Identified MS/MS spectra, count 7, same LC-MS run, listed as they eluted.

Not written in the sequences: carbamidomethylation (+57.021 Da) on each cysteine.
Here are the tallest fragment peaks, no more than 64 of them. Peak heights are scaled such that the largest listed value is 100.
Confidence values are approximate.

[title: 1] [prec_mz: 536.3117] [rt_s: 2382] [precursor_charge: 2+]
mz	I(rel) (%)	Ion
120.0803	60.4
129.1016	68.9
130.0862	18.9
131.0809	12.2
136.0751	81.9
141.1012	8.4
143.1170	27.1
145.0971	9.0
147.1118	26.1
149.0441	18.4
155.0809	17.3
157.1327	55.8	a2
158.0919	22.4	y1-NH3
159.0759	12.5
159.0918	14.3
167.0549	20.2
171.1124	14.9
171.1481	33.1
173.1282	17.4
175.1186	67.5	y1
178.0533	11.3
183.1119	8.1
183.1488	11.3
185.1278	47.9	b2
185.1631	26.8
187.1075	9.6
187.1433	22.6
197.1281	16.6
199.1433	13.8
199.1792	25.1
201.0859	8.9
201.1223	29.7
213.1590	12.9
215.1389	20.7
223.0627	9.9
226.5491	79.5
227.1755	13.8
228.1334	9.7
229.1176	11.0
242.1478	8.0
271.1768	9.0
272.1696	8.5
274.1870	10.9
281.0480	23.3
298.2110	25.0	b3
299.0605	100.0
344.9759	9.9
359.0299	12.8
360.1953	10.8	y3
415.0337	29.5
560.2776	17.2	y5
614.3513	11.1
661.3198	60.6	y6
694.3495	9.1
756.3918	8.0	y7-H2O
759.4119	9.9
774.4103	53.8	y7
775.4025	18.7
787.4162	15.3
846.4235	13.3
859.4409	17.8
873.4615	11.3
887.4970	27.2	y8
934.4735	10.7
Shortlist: {"AIILTAEGQR": "confident, 99%"}
Monoisotopic mass: 1070.6084 Da
Share of listed intensity explained: 26%
Backbone bonds with an ion: 6 of 9

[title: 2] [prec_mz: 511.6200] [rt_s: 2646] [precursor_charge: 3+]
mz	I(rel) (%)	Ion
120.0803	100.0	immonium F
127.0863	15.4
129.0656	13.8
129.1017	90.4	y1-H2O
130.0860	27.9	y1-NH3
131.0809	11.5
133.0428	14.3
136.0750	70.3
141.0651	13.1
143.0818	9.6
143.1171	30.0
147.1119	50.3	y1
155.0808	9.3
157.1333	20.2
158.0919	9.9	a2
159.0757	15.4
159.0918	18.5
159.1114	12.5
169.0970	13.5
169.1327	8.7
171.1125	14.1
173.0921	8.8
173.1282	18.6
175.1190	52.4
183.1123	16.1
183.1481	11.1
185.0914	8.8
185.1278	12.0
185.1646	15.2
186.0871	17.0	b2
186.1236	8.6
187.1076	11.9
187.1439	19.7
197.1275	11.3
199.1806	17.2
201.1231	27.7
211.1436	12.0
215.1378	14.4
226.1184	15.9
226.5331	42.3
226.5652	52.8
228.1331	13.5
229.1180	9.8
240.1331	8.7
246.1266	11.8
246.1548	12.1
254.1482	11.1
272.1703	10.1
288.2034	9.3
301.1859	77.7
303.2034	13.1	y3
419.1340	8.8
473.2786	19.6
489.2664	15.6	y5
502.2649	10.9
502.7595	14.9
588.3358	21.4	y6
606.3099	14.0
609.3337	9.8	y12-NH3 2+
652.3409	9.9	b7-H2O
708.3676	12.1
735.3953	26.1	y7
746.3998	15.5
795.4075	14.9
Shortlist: {"QGISVANKFVADGVK": "probable, 90%"}
Monoisotopic mass: 1531.8358 Da
Share of listed intensity explained: 29%
Backbone bonds with an ion: 6 of 14

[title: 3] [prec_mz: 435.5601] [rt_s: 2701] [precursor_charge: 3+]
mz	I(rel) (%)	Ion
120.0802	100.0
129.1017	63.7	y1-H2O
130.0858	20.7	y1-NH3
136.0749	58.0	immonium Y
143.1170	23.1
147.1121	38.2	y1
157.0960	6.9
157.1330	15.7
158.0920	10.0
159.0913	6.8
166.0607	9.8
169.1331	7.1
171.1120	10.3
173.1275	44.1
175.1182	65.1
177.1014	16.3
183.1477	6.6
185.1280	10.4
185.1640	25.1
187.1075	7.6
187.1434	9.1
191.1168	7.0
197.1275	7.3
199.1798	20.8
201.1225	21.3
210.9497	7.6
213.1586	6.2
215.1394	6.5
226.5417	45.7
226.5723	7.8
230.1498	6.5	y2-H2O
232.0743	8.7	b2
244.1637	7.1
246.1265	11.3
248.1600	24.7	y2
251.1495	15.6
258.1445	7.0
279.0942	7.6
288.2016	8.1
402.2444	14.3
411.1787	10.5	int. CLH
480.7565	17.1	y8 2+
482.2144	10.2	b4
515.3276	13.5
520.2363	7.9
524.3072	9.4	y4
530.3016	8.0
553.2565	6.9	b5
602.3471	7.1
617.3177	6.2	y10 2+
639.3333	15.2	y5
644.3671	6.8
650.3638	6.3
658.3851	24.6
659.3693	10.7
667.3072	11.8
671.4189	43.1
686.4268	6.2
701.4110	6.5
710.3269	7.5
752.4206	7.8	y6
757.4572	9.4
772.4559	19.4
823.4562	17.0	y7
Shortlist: {"ACLHAIDYLTK": "confident, 99%"}
Monoisotopic mass: 1303.6595 Da
Share of listed intensity explained: 30%
Backbone bonds with an ion: 9 of 10

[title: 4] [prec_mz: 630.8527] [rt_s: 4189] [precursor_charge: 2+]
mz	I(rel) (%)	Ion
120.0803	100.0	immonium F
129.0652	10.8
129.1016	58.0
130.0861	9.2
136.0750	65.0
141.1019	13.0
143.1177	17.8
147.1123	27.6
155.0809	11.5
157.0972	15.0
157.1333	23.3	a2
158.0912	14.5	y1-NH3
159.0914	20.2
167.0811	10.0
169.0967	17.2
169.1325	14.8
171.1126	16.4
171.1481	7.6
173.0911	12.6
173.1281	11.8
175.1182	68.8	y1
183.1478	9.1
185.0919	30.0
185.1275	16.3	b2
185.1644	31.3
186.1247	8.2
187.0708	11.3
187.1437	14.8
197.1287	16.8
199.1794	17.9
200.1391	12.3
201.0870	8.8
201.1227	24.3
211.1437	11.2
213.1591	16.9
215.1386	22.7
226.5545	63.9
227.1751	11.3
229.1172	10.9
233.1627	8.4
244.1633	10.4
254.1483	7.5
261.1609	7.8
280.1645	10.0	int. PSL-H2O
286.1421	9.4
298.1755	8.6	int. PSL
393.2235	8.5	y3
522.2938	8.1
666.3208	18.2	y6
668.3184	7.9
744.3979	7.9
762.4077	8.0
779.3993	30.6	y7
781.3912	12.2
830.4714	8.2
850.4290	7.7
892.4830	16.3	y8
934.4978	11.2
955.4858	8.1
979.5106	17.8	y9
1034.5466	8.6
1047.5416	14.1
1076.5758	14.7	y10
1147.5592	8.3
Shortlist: {"IAPSLLSADFAR": "confident, 99%"}
Monoisotopic mass: 1259.6874 Da
Share of listed intensity explained: 30%
Backbone bonds with an ion: 7 of 11

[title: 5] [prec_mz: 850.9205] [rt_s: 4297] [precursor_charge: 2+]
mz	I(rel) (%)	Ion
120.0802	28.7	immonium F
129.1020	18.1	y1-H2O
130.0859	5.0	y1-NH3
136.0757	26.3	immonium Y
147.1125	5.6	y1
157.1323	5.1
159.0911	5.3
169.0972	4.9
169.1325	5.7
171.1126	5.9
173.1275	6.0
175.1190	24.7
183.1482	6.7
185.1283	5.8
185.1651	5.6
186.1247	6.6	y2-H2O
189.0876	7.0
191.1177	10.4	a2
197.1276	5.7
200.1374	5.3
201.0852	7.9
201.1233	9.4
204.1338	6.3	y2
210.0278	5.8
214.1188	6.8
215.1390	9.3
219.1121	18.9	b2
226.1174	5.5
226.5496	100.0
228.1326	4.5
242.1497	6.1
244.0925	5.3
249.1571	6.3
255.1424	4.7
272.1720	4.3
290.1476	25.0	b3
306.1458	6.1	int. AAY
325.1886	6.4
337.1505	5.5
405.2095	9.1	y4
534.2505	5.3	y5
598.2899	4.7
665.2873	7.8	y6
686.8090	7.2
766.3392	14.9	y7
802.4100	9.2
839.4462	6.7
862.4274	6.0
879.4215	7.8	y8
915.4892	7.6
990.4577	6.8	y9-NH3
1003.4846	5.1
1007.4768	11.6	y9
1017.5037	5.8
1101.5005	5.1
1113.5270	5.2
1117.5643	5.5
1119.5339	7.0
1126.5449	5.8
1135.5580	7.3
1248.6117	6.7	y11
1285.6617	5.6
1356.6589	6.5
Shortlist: {"FAAYLQQLTMESNGK": "confident, 99%"}
Monoisotopic mass: 1699.8240 Da
Share of listed intensity explained: 37%
Backbone bonds with an ion: 11 of 14

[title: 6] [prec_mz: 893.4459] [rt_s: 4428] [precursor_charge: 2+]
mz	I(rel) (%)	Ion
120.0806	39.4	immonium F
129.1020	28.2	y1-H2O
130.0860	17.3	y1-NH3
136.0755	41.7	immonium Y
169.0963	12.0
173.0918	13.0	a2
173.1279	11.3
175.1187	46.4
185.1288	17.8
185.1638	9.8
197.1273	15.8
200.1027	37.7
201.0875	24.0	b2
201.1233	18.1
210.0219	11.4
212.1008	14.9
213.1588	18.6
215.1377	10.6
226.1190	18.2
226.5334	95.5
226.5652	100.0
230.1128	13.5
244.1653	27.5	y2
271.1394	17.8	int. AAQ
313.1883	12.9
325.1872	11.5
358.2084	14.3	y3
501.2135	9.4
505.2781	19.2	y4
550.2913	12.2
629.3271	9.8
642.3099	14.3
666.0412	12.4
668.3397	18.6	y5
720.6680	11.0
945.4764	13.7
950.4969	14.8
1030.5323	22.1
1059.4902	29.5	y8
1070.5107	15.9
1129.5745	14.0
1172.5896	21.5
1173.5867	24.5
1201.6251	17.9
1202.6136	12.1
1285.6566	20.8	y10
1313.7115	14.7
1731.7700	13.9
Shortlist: {"EAAQTLLNNYYFNPK": "confident, 99%"}
Monoisotopic mass: 1784.8733 Da
Share of listed intensity explained: 30%
Backbone bonds with an ion: 7 of 14

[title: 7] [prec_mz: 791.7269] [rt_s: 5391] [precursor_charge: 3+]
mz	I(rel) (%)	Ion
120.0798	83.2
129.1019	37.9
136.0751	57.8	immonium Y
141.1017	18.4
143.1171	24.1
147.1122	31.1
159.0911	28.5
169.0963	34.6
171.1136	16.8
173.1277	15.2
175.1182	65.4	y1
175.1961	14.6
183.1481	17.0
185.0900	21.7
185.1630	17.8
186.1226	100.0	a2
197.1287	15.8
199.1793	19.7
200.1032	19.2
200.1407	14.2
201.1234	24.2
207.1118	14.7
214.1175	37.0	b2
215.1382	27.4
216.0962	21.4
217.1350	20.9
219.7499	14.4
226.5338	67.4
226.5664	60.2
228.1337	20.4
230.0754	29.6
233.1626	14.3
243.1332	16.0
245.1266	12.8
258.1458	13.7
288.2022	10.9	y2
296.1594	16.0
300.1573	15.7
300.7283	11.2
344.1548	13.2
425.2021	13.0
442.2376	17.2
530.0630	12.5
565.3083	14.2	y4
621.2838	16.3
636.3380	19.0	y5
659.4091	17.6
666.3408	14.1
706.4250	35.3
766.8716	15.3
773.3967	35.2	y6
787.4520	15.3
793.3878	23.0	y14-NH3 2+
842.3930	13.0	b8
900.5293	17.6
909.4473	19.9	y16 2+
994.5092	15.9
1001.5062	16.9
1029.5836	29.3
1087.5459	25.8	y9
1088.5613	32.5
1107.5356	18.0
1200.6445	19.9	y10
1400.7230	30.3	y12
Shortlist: {"NVDNLSQAMAELSNLHAYNLR": "confident, 99%"}
Monoisotopic mass: 2372.1543 Da
Share of listed intensity explained: 29%
Backbone bonds with an ion: 11 of 20

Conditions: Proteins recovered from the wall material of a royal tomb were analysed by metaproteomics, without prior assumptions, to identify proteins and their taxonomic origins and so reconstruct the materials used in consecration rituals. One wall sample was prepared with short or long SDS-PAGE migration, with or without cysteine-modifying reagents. Sample conditions: material: tomb wall material. Proteins were digested with trypsin. MS/MS acquired on Orbitrap Exploris 480.